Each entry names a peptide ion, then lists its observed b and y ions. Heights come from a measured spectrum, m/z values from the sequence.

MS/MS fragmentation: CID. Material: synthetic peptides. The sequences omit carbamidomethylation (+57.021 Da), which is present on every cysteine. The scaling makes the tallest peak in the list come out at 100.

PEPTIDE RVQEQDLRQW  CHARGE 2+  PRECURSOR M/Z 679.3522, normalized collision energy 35
205.097/1% <y1>
256.177/1% <b2>
321.172/1% <b5(2+)>
333.156/1% <y2>
359.188/1% <y5(2+)>
378.685/1% <b6(2+)>
384.235/2% <b3>
423.217/1% <y6(2+)>
435.227/1% <b7(2+)>
489.257/2% <y3>
513.278/21% <b4>
551.767/1% <y8(2+)>
577.307/9% <b9(2+)>
601.302/1% <y9(2+)>
602.341/95% <y4>
641.337/3% <b5>
717.368/1% <y5>
756.363/100% <b6>
845.426/4% <y6>
869.448/4% <b7>
974.469/1% <y7>
1025.549/1% <b8>
1102.528/1% <y8>
1153.607/1% <b9>
1201.596/1% <y9>

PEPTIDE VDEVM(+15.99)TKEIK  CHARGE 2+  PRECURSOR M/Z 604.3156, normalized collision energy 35
215.103/9% <b2>
260.197/53% <y2>
344.145/29% <b3>
383.212/1% <y6(2+)>
389.239/14% <y3>
410.199/1% <b7(2+)>
432.747/6% <y7(2+)>
443.214/10% <b4>
474.721/4% <b8(2+)>
497.268/100% <y8(2+)>
517.334/11% <y4>
531.263/5% <b9(2+)>
554.781/14% <y9(2+)>
590.249/4% <b5>
618.382/13% <y5>
691.297/8% <b6>
765.417/32% <y6>
819.392/16% <b7>
864.486/58% <y7>
948.434/76% <b8>
993.529/10% <y8>
1061.518/30% <b9>
1108.555/2% <y9>

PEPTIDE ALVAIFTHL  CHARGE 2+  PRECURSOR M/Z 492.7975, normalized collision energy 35
132.102/1% <y1>
185.128/38% <b2>
259.142/1% <y4(2+)>
269.161/7% <y2>
284.197/43% <b3>
315.684/2% <y5(2+)>
351.203/1% <y6(2+)>
355.234/43% <b4>
370.208/23% <y3>
400.737/48% <y7(2+)>
427.250/60% <b8(2+)>
457.279/10% <y8(2+)>
468.318/71% <b5>
517.277/100% <y4>
615.386/14% <b6>
630.361/62% <y5>
701.398/91% <y6>
716.434/8% <b7>
800.466/79% <y7>
853.493/35% <b8>
913.551/1% <y8>

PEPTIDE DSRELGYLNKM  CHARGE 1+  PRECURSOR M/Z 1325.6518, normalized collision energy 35
392.196/1% <y3>
488.210/1% <b4>
505.280/1% <y4>
601.294/1% <b5>
658.315/1% <b6>
668.344/1% <y5>
725.365/1% <y6>
821.379/1% <b7>
838.449/1% <y7>
934.463/2% <b8>
967.492/2% <y8>
1048.506/4% <b9>
1123.593/3% <y9>
1176.601/45% <b10>
1210.625/100% <y10>

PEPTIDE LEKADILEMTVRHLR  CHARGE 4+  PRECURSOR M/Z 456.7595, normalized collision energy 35
142.425/1% <y3(3+)>
144.605/1% <y2(2+)>
175.119/4% <y1>
186.118/1% <b3(2+)>
194.459/1% <y4(3+)>
213.135/2% <y3(2+)>
221.637/1% <b4(2+)>
227.482/3% <y5(3+)>
243.134/5% <b2>
261.165/1% <y6(3+)>
279.150/4% <b5(2+)>
288.203/1% <y2>
291.185/1% <y4(2+)>
304.845/2% <y7(3+)>
335.692/5% <b6(2+)>
340.719/3% <y5(2+)>
347.859/2% <y8(3+)>
371.229/3% <b3>
385.554/27% <y9(3+)>
391.243/11% <y6(2+)>
392.234/10% <b7(2+)>
423.248/4% <y10(3+)>
425.262/6% <y3>
442.266/5% <b4>
461.591/1% <y11(3+)>
467.259/1% <b12(3+)>
485.270/1% <y12(3+)>
521.285/100% <y8(2+)>
522.276/73% <b9(2+)>
527.968/27% <y13(3+)>
550.640/1% <b14(3+)>
557.293/9% <b5>
570.982/36% <y14(3+)>
577.827/50% <y9(2+)>
581.363/1% <y4>
622.334/1% <b11(2+)>
634.369/7% <y10(2+)>
670.377/31% <b6>
680.431/1% <y5>
691.882/1% <y11(2+)>
700.384/1% <b12(2+)>
727.401/3% <y12(2+)>
768.914/1% <b13(2+)>
781.479/1% <y6>
783.461/4% <b7>
791.448/1% <y13(2+)>
825.456/1% <b14(2+)>
912.504/1% <b8>
912.520/1% <y7>
1043.544/1% <b9>
1243.660/1% <b11>

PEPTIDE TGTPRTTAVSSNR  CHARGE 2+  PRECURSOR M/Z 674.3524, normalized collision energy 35
260.124/8% <b3>
289.162/47% <y2>
317.169/2% <y6(2+)>
358.190/4% <b7(2+)>
376.194/22% <y3>
418.217/19% <y8(2+)>
463.226/63% <y4>
486.759/1% <b10(2+)>
496.268/7% <y9(2+)>
513.278/24% <b5>
562.294/44% <y5>
595.318/12% <y11(2+)>
614.326/13% <b6>
623.829/9% <y12(2+)>
633.331/77% <y6>
715.373/18% <b7>
734.379/36% <y7>
786.410/16% <b8>
835.427/100% <y8>
885.479/87% <b9>
972.511/33% <b10>
991.528/1% <y9>
1059.543/25% <b11>
1088.581/2% <y10>
1173.586/48% <b12>

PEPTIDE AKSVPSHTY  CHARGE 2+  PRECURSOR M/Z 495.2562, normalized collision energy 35
182.081/5% <y1>
200.139/31% <b2>
242.150/1% <b5(2+)>
254.114/1% <y4(2+)>
283.129/13% <y2>
287.171/5% <b3>
302.640/1% <y5(2+)>
352.174/1% <y6(2+)>
354.195/4% <b7(2+)>
386.240/39% <b4>
395.690/11% <y7(2+)>
404.719/35% <b8(2+)>
420.188/4% <y3>
459.738/9% <y8(2+)>
483.293/1% <b5>
507.220/3% <y4>
570.325/1% <b6>
604.273/100% <y5>
703.341/17% <y6>
707.383/16% <b7>
790.373/88% <y7>
808.431/2% <b8>

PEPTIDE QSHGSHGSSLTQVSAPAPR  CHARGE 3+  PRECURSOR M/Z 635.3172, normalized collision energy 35
216.098/1% <b2>
220.634/1% <y4(2+)>
256.153/1% <y5(2+)>
272.172/4% <y2>
299.669/1% <y6(2+)>
317.638/1% <b6(2+)>
343.209/2% <y3>
346.149/1% <b7(2+)>
349.203/1% <y7(2+)>
353.157/1% <b3>
389.665/1% <b8(2+)>
413.233/3% <y8(2+)>
433.181/1% <b9(2+)>
440.262/81% <y4>
463.756/6% <y9(2+)>
489.723/7% <b10(2+)>
497.210/2% <b5>
511.299/28% <y5>
520.298/1% <y10(2+)>
540.247/14% <b11(2+)>
563.814/12% <y11(2+)>
598.331/100% <y6>
604.276/29% <b12(2+)>
607.330/2% <y12(2+)>
653.810/64% <b13(2+)>
691.291/1% <b7>
697.326/59% <b14(2+)>
697.399/59% <y7>
704.371/2% <y14(2+)>
732.845/30% <b15(2+)>
747.887/1% <y15(2+)>
776.397/5% <y16(2+)>
778.323/1% <b8>
781.371/2% <b16(2+)>
816.890/3% <b17(2+)>
825.458/18% <y8>
844.927/3% <y17(2+)>
865.355/2% <b9>
865.416/2% <b18(2+)>
926.505/10% <y9>
978.439/3% <b10>
1039.589/1% <y10>
1079.486/2% <b11>
1126.621/1% <y11>
1207.545/1% <b12>
1213.654/1% <y12>
1270.675/1% <y13>
1306.613/1% <b13>

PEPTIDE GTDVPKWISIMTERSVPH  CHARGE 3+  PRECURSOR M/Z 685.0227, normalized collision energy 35
253.130/17% <y2>
274.103/4% <b3>
298.169/2% <y5(2+)>
352.198/1% <y3>
362.690/1% <y6(2+)>
373.172/4% <b4>
392.703/1% <b7(2+)>
413.214/2% <y7(2+)>
439.230/1% <y4>
449.245/1% <b8(2+)>
470.225/1% <b5>
478.735/4% <y8(2+)>
492.761/1% <b9(2+)>
535.277/3% <y9(2+)>
549.303/2% <b10(2+)>
578.793/4% <y10(2+)>
595.331/4% <y5>
598.320/1% <b6>
614.823/1% <b11(2+)>
635.335/5% <y11(2+)>
665.347/5% <b12(2+)>
724.374/3% <y6>
728.374/9% <y12(2+)>
784.399/4% <b7>
792.422/4% <y13(2+)>
807.919/3% <b14(2+)>
825.421/9% <y7>
840.948/53% <y14(2+)>
851.435/10% <b15(2+)>
890.482/3% <y15(2+)>
897.483/3% <b8>
900.969/100% <b16(2+)>
947.996/7% <y16(2+)>
949.496/20% <b17(2+)>
956.462/8% <y8>
984.515/4% <b9>
998.520/1% <y17(2+)>
1069.546/1% <y9>
1097.599/3% <b10>
1156.578/3% <y10>
1228.639/1% <b11>
1269.662/1% <y11>
1329.687/1% <b12>
1455.741/1% <y12>
1458.730/1% <b13>
1614.831/1% <b14>
1701.863/1% <b15>